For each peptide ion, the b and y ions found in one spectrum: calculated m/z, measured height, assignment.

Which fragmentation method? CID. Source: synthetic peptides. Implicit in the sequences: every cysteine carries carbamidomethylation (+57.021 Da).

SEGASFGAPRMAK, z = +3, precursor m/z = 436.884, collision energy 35
147.113 : 7 "y1", 175.099 : 3 "y3 2+", 217.082 : 180 "b2", 218.150 : 15 "y2", 253.149 : 1 "y4 2+", 274.103 : 14 "b3",
301.676 : 2 "y5 2+", 337.194 : 11 "y6 2+", 345.140 : 22 "b4", 349.190 : 2 "y3", 365.705 : 23 "y7 2+", 432.173 : 2 "b5",
439.239 : 1 "y8 2+", 480.730 : 3 "b10 2+", 482.755 : 84 "y9 2+", 505.292 : 1 "y4", 518.274 : 41 "y10 2+", 546.785 : 999 "y11 2+",
579.241 : 2 "b6", 602.344 : 25 "y5", 611.306 : 32 "y12 2+", 636.262 : 2 "b7", 673.381 : 6 "y6", 707.299 : 1 "b8",
730.403 : 3 "y7", 804.352 : 1 "b9", 877.471 : 1 "y8", 964.503 : 1 "y9"

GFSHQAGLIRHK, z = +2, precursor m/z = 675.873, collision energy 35
284.172 : 32 "y2", 292.129 : 8 "b3", 362.235 : 3 "y6 2+", 429.188 : 34 "b4", 440.273 : 108 "y3", 456.240 : 4 "b9 2+",
461.783 : 3 "y8 2+", 530.312 : 92 "y9 2+", 534.291 : 53 "b10 2+", 553.357 : 91 "y4", 557.247 : 127 "b5", 573.828 : 160 "y10 2+",
602.820 : 251 "b11 2+", 628.284 : 148 "b6", 647.362 : 73 "y11 2+", 666.441 : 999 "y5", 685.305 : 15 "b7", 723.462 : 178 "y6",
794.500 : 234 "y7", 798.389 : 72 "b8", 911.473 : 114 "b9", 922.558 : 131 "y8", 1059.617 : 20 "y9", 1067.574 : 121 "b10",
1146.649 : 6 "y10", 1204.633 : 56 "b11", 1293.717 : 1 "y11"

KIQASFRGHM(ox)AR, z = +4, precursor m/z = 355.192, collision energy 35
175.119 : 121 "y1", 177.422 : 6 "y4 3+", 185.626 : 12 "b3 2+", 196.429 : 4 "y5 3+", 197.099 : 221 "y3 2+", 221.145 : 7 "b4 2+",
242.186 : 163 "b2", 246.156 : 129 "y2", 248.463 : 11 "y6 3+", 264.661 : 22 "b5 2+", 265.629 : 25 "y4 2+", 277.833 : 72 "b7 3+",
294.140 : 15 "y5 2+", 297.485 : 42 "y7 3+", 326.496 : 131 "y8 3+", 338.195 : 59 "b6 2+", 342.526 : 430 "b9 3+", 370.245 : 97 "b3",
372.190 : 42 "y6 2+", 391.538 : 106 "b10 3+", 392.861 : 365 "y10 3+", 393.191 : 365 "y3", 415.217 : 113 "b11 3+", 416.245 : 98 "b7 2+",
430.556 : 999 "y11 3+", 441.282 : 69 "b4", 444.756 : 47 "b8 2+", 445.724 : 276 "y7 2+", 489.240 : 274 "y8 2+", 513.286 : 198 "b9 2+",
524.759 : 482 "y9 2+", 528.314 : 22 "b5", 530.250 : 28 "y4", 587.272 : 7 "y5", 588.788 : 195 "y10 2+", 622.322 : 4 "b11 2+",
645.330 : 1 "y11 2+", 675.382 : 1 "b6", 1048.510 : 1 "y9"

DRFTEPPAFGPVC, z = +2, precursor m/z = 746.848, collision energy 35
272.135 : 10 "b2", 278.117 : 9 "y2", 375.170 : 48 "y3", 419.204 : 6 "b3", 422.203 : 3 "b7 2+", 432.191 : 162 "y4",
520.251 : 39 "b4", 531.256 : 7 "b9 2+", 559.767 : 13 "b10 2+", 579.260 : 141 "y5", 608.293 : 28 "b11 2+", 649.294 : 954 "b5",
650.297 : 252 "y6", 657.828 : 154 "b12 2+", 689.335 : 76 "y12 2+", 746.347 : 1 "b6", 843.400 : 15 "b7", 844.402 : 999 "y8",
914.437 : 227 "b8", 973.445 : 43 "y9", 1061.505 : 307 "b9", 1074.492 : 7 "y10", 1118.526 : 81 "b10", 1215.579 : 3 "b11",
1221.561 : 22 "y11", 1314.648 : 102 "b12", 1377.662 : 2 "y12"

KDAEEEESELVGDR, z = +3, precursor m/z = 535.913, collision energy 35
174.087 : 1 "y3 2+", 175.119 : 26 "y1", 223.622 : 6 "y4 2+", 244.129 : 8 "b2", 280.164 : 29 "y5 2+", 287.129 : 2 "b5 2+",
290.146 : 47 "y2", 344.685 : 8 "y6 2+", 347.167 : 658 "y3", 351.651 : 1 "b6 2+", 388.201 : 33 "y7 2+", 416.172 : 36 "b7 2+",
444.209 : 13 "b4", 446.236 : 333 "y4", 452.722 : 17 "y8 2+", 459.688 : 18 "b8 2+", 517.243 : 93 "y9 2+", 524.209 : 270 "b9 2+",
559.320 : 121 "y5", 573.251 : 20 "b5", 580.751 : 555 "b10 2+", 630.286 : 999 "b11 2+", 646.286 : 7 "y11 2+", 658.796 : 123 "b12 2+",
681.805 : 39 "y12 2+", 688.362 : 36 "y6", 702.294 : 14 "b6", 716.310 : 78 "b13 2+", 775.394 : 19 "y7", 831.337 : 9 "b7",
918.369 : 6 "b8", 1033.480 : 11 "y9", 1047.411 : 33 "b9", 1160.495 : 28 "b10", 1162.522 : 2 "y10", 1362.602 : 1 "y12"

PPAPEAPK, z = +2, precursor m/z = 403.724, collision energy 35
147.113 : 45 "y1", 195.113 : 41 "b2", 244.166 : 166 "y2", 266.150 : 66 "b3", 271.153 : 29 "y5 2+", 306.671 : 35 "y6 2+",
315.203 : 248 "y3", 355.198 : 999 "y7 2+", 363.203 : 14 "b4", 444.245 : 13 "y4", 492.245 : 262 "b5", 541.298 : 289 "y5",
563.282 : 442 "b6", 612.335 : 179 "y6", 660.335 : 35 "b7", 709.388 : 662 "y7"

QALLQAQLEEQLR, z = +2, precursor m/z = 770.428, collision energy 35
288.203 : 81 "y2", 313.187 : 180 "b3", 416.262 : 160 "y3", 426.271 : 110 "b4", 493.767 : 2 "y8 2+", 545.304 : 417 "y4",
554.330 : 124 "b5", 557.796 : 61 "y9 2+", 614.338 : 131 "y10 2+", 625.367 : 134 "b6", 670.880 : 95 "y11 2+", 674.347 : 531 "y5",
706.399 : 34 "y12 2+", 753.425 : 300 "b7", 787.431 : 491 "y6", 866.509 : 113 "b8", 915.489 : 559 "y7", 986.527 : 999 "y8",
995.552 : 146 "b9", 1114.585 : 659 "y9", 1124.595 : 99 "b10", 1227.669 : 285 "y10", 1252.653 : 63 "b11", 1340.753 : 103 "y11",
1365.737 : 108 "b12", 1411.790 : 4 "y12"

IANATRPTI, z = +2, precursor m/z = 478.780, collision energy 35
185.128 : 308 "b2", 233.150 : 24 "y2", 294.179 : 6 "y5 2+", 299.171 : 197 "b3", 314.182 : 7 "b6 2+", 329.698 : 9 "y6 2+",
330.202 : 402 "y3", 362.709 : 15 "b7 2+", 370.208 : 321 "b4", 386.719 : 398 "y7 2+", 413.233 : 200 "b8 2+", 422.238 : 77 "y8 2+",
486.303 : 215 "y4", 587.351 : 794 "y5", 627.357 : 486 "b6", 658.388 : 331 "y6", 724.410 : 10 "b7", 772.431 : 999 "y7",
825.458 : 64 "b8", 843.468 : 142 "y8"

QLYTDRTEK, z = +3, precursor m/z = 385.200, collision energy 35
147.113 : 49 "y1", 189.105 : 4 "y3 2+", 242.150 : 30 "b2", 267.156 : 142 "y4 2+", 276.155 : 4 "y2", 324.669 : 243 "y5 2+",
375.193 : 712 "y6 2+", 377.203 : 18 "y3", 389.198 : 9 "b6 2+", 405.213 : 4 "b3", 439.722 : 6 "b7 2+", 456.725 : 999 "y7 2+",
504.243 : 115 "b8 2+", 506.261 : 2 "b4", 513.267 : 49 "y8 2+", 533.304 : 9 "y4", 621.288 : 7 "b5", 648.331 : 1 "y5",
749.379 : 1 "y6", 878.437 : 1 "b7", 912.442 : 1 "y7"

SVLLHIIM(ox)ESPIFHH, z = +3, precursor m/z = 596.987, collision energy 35
187.108 : 47 "b2", 277.148 : 37 "y4 2+", 293.136 : 17 "y2", 300.192 : 57 "b3", 325.674 : 222 "y5 2+", 332.213 : 2 "b6 2+",
369.190 : 137 "y6 2+", 413.276 : 21 "b4", 433.711 : 22 "y7 2+", 440.204 : 103 "y3", 462.273 : 96 "b8 2+", 507.229 : 81 "y8 2+",
526.794 : 197 "b9 2+", 550.335 : 35 "b5", 553.288 : 99 "y4", 563.771 : 40 "y9 2+", 570.310 : 263 "b10 2+", 618.836 : 21 "b11 2+",
620.313 : 39 "y10 2+", 650.341 : 999 "y5", 663.419 : 48 "b6", 675.378 : 17 "b12 2+", 688.843 : 156 "y11 2+", 737.373 : 111 "y6",
745.385 : 180 "y12 2+", 748.913 : 18 "b13 2+", 776.503 : 135 "b7", 801.927 : 859 "y13 2+", 817.442 : 98 "b14 2+", 851.461 : 12 "y14 2+",
866.416 : 108 "y7", 923.538 : 76 "b8", 1013.451 : 10 "y8", 1052.581 : 69 "b9", 1126.535 : 10 "y9", 1139.613 : 74 "b10",
1239.619 : 3 "y10", 1349.750 : 1 "b12", 1496.818 : 2 "b13"

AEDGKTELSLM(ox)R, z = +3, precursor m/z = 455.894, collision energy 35
161.581 : 1 "y2 2+", 175.119 : 11 "y1", 201.087 : 375 "b2", 218.123 : 15 "y3 2+", 261.639 : 1 "y4 2+", 301.643 : 18 "b6 2+",
316.114 : 49 "b3", 322.154 : 83 "y2", 366.164 : 27 "b7 2+", 382.702 : 3 "y6 2+", 435.238 : 178 "y3", 497.273 : 14 "y8 2+",
501.230 : 12 "b5", 522.270 : 299 "y4", 522.764 : 299 "b10 2+", 525.784 : 147 "y9 2+", 583.298 : 999 "y10 2+", 596.282 : 10 "b11 2+",
602.278 : 8 "b6", 635.354 : 56 "y5", 647.819 : 181 "y11 2+", 731.321 : 90 "b7", 764.397 : 7 "y6", 844.405 : 41 "b8",
865.445 : 21 "y7", 931.437 : 11 "b9", 993.540 : 1 "y8", 1044.521 : 1 "b10"

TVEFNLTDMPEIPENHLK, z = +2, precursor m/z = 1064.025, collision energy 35
330.166 : 7 "b3", 397.256 : 11 "y3", 477.234 : 8 "b4", 511.299 : 39 "y4", 591.277 : 113 "b5", 604.311 : 2 "y10 2+",
640.341 : 6 "y5", 704.361 : 49 "b6", 712.348 : 8 "y12 2+", 737.394 : 999 "y6", 805.409 : 13 "b7", 850.478 : 126 "y7",
899.446 : 93 "y15 2+", 920.436 : 139 "b8", 934.430 : 28 "b16 2+", 979.521 : 29 "y8", 990.972 : 19 "b17 2+", 1051.476 : 110 "b9",
1076.573 : 538 "y9", 1148.529 : 1 "b10", 1207.614 : 384 "y10", 1322.641 : 119 "y11", 1390.656 : 220 "b12", 1423.689 : 214 "y12",
1536.773 : 59 "y13", 1616.751 : 1 "b14", 1650.816 : 36 "y14", 1730.794 : 7 "b15", 1867.853 : 14 "b16", 1980.937 : 6 "b17"

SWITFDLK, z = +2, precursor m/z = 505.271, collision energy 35
147.113 : 2 "y1", 260.197 : 51 "y2", 274.119 : 550 "b2", 312.174 : 1 "y5 2+", 368.716 : 6 "y6 2+", 375.224 : 21 "y3",
387.203 : 125 "b3", 461.755 : 22 "y7 2+", 488.250 : 52 "b4", 522.292 : 75 "y4", 623.340 : 410 "y5", 635.319 : 6 "b5",
736.424 : 999 "y6", 750.346 : 46 "b6", 863.430 : 12 "b7", 922.503 : 2 "y7"

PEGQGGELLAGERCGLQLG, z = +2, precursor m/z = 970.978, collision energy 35
284.124 : 35 "b3", 317.182 : 23 "y3", 412.183 : 142 "b4", 430.266 : 19 "y4", 469.204 : 46 "b5", 487.287 : 16 "y5",
495.245 : 10 "y9 2+", 526.226 : 23 "b6", 587.306 : 26 "y11 2+", 647.318 : 61 "y6", 655.268 : 196 "b7", 708.369 : 52 "y13 2+",
727.838 : 70 "b14 2+", 756.349 : 63 "b15 2+", 765.391 : 40 "y15 2+", 768.352 : 216 "b8", 803.419 : 412 "y7", 812.891 : 159 "b16 2+",
829.420 : 32 "y16 2+", 857.931 : 142 "y17 2+", 876.920 : 980 "b17 2+", 881.436 : 284 "b9", 922.452 : 25 "y18 2+", 932.462 : 131 "y8",
933.462 : 999 "b18 2+", 952.473 : 315 "b10", 989.483 : 856 "y9", 1009.495 : 33 "b11", 1060.520 : 877 "y10", 1138.537 : 159 "b12",
1173.604 : 453 "y11", 1286.688 : 256 "y12", 1294.639 : 154 "b13", 1415.731 : 62 "y13", 1454.669 : 74 "b14", 1472.753 : 80 "y14",
1511.691 : 49 "b15", 1529.774 : 184 "y15", 1624.775 : 163 "b16", 1657.833 : 18 "y16", 1714.854 : 47 "y17", 1752.833 : 4 "b17",
1843.897 : 7 "y18"